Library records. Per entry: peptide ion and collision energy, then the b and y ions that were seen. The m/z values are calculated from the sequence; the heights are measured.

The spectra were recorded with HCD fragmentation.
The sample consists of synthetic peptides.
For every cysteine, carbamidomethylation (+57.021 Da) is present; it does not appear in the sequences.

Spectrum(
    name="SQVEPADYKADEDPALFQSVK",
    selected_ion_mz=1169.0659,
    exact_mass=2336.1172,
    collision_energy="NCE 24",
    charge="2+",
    mz_array=[147.113, 216.098, 246.181, 315.166, 333.213, 444.209, 461.272, 608.340, 612.299, 721.424, 727.326, 792.461, 805.907, 808.857, 863.420, 865.399, 889.514, 890.389, 938.934, 947.465, 1002.963, 1004.541, 1011.986, 1018.484, 1046.479, 1061.521, 1089.521, 1096.013, 1125.550, 1133.584, 1204.548, 1248.611, 1319.648, 1333.591, 1447.743, 1448.618, 1610.806, 1616.708, 1725.833, 1729.792, 1796.870, 1876.860, 1893.923],
    intensity_array=[2.00, 22.00, 3.00, 16.00, 10.00, 25.00, 12.00, 18.99, 4.00, 7.00, 24.00, 2.00, 5.00, 3.00, 1.00, 4.00, 100.00, 13.00, 6.00, 91.99, 8.00, 8.00, 16.00, 7.00, 3.00, 17.00, 7.00, 2.00, 1.00, 15.00, 12.00, 8.00, 18.01, 6.00, 10.00, 54.98, 20.00, 3.00, 3.00, 6.00, 2.00, 5.00, 14.00],
    label=["y1", "b2", "y2", "b3", "y3", "b4", "y4", "y5", "b6", "y6", "b7", "y7", "y14++", "b15++", "y15++", "b16++", "y8", "b8", "b17++", "y17++", "b18++", "y9", "y18++", "b9", "b19++", "y19++", "b10", "b20++", "y20++", "y10", "b11", "y11", "y12", "b12", "y13", "b13", "y14", "b15", "y15", "b16", "y16", "b17", "y17"]
)

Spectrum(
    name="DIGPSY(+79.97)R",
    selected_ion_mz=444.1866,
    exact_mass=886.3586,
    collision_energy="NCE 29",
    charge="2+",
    mz_array=[175.119, 229.118, 286.140, 301.620, 330.131, 418.149, 505.181, 602.233, 659.255],
    intensity_array=[4.00, 11.00, 3.00, 18.01, 12.00, 2.00, 15.00, 20.00, 100.00],
    label=["y1", "b2", "b3", "y4++", "y5++", "y2", "y3", "y4", "y5"]
)

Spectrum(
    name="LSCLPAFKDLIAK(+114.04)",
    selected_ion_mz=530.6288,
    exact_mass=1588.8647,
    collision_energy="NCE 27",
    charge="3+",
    mz_array=[201.123, 223.142, 261.156, 332.193, 361.154, 445.277, 474.238, 516.763, 558.361, 558.824, 571.291, 573.305, 615.366, 629.847, 642.328, 665.365, 673.388, 695.382, 738.898, 789.396, 801.483, 917.491, 948.551, 1019.588, 1032.518, 1116.641, 1145.602, 1229.725, 1258.686],
    intensity_array=[58.01, 1.00, 81.01, 81.01, 46.00, 13.00, 16.00, 13.00, 9.00, 100.00, 2.00, 10.00, 32.01, 5.00, 4.00, 3.00, 11.00, 38.99, 52.00, 4.00, 7.00, 1.00, 9.00, 5.00, 11.00, 52.98, 29.00, 3.00, 1.00],
    label=["b2", "y3++", "y1", "y2", "b3", "y3", "b4", "b9++", "y4", "y9++", "b5", "b10++", "y10++", "b11++", "b6", "b12++", "y5", "y11++", "y12++", "b7", "y6", "b8", "y7", "y8", "b9", "y9", "b10", "y10", "b11"]
)

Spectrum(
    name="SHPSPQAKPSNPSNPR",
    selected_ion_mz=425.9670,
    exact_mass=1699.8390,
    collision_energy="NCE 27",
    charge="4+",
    mz_array=[136.589, 175.119, 225.098, 272.172, 285.653, 317.651, 322.151, 386.215, 409.183, 410.207, 417.217, 431.562, 434.717, 473.247, 492.923, 506.236, 509.259, 534.283, 566.281, 570.299, 634.294, 646.839, 705.331, 833.426, 868.427],
    intensity_array=[4.00, 14.00, 100.00, 35.01, 64.01, 5.00, 2.00, 74.02, 18.99, 12.00, 6.00, 4.00, 3.00, 50.98, 3.00, 4.00, 11.00, 4.00, 47.00, 48.00, 6.00, 3.00, 14.00, 4.00, 4.00],
    label=["y2++", "y1", "b2", "y2", "y5++", "b6++", "b3", "y3", "b4", "b12+++", "b8++", "y12+++", "y8++", "y4", "y14+++", "b5", "b10++", "y10++", "b11++", "y5", "b6", "y12++", "b7", "b8", "y8"]
)

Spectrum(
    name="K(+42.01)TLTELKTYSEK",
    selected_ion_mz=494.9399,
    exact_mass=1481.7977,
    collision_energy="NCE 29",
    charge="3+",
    mz_array=[147.113, 272.160, 276.155, 314.153, 363.187, 378.200, 385.245, 434.742, 479.284, 486.292, 499.264, 526.251, 549.787, 606.330, 615.335, 627.298, 656.853, 668.853, 728.419, 755.393, 868.477, 997.520, 1098.568],
    intensity_array=[23.00, 32.01, 4.00, 1.00, 15.00, 12.00, 10.00, 37.01, 1.00, 5.00, 7.00, 17.00, 58.98, 100.00, 11.00, 68.99, 96.00, 4.00, 3.00, 29.00, 14.00, 13.00, 18.01],
    label=["y1", "b2", "y2", "y5++", "y3", "y6++", "b3", "y7++", "b8++", "b4", "y8++", "y4", "y9++", "y10++", "b5", "y5", "y11++", "b11++", "b6", "y6", "y7", "y8", "y9"]
)

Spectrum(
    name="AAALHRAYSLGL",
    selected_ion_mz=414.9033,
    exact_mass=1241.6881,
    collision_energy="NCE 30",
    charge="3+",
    mz_array=[132.102, 143.081, 189.123, 214.119, 302.207, 310.685, 327.203, 346.204, 427.735, 464.262, 471.251, 527.793, 556.304, 620.363, 691.400, 854.463, 941.495],
    intensity_array=[99.02, 28.00, 62.99, 41.99, 3.00, 16.00, 6.00, 20.00, 36.01, 7.00, 100.00, 6.00, 32.01, 5.00, 8.00, 6.00, 18.99],
    label=["y1", "b2", "y2", "b3", "y3", "b6++", "b4", "b7++", "b8++", "b5", "b9++", "b10++", "b11++", "b6", "b7", "b8", "b9"]
)